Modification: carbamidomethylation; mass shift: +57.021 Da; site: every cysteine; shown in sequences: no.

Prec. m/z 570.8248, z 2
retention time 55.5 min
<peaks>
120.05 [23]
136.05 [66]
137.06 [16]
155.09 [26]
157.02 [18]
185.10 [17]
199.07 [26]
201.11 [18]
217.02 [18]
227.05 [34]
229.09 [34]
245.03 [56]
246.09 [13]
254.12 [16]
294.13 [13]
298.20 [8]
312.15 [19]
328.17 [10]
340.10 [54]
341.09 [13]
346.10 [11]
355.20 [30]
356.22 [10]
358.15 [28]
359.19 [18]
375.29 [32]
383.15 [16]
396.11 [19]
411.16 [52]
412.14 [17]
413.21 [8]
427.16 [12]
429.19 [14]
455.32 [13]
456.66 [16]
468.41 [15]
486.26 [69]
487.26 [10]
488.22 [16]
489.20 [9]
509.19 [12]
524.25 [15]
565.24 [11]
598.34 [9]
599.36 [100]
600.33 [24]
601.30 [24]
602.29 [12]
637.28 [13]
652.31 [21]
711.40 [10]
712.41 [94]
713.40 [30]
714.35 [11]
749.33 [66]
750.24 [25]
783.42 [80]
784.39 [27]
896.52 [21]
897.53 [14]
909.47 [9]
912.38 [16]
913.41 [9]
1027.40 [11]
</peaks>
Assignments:
ion	m/z
y1	155.09
y2	254.12
y3	355.20
y4	486.26
y5	599.36
y6	712.41
y7	783.42
y8	896.52
b2	245.03
b3	358.15
b4	429.19
b2-H2O	227.05
b3-H2O	340.10
b4-H2O	411.16
b5-H2O	524.25
b6-H2O	637.28
a2	217.02
y3 M+1	356.22
b4-H2O M+1	412.14
y4 M+1	487.26
y5 M+1	600.33
y6 M+1	713.40
y7 M+1	784.39
y8 M+1	897.53
Proposed peptides:
#1 EDLALIMTVK(+8.01) - firm, 99%
Modified residues: a heavy SILAC label on K10 | Precursor error: -0.1 ppm | Matched intensity: 54% | Bond coverage: 8 of 9 | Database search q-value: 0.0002 | Protein match: Multifunctional protein URA2 (URA2, P07259) | Location: 1661-1670 | Organism: Saccharomyces cerevisiae | Residues the ladder does not order: E1-D2

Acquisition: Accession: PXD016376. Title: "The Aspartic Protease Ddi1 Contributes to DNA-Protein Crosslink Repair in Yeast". In terms of species, the sample is from Saccharomyces cerevisiae. Sample conditions: material: chromatin fraction. Proteins were subjected to digestion with trypsin. Instrument and fragmentation method: Orbitrap Fusion, HCD. Fragment tolerance: 0.5 m/z.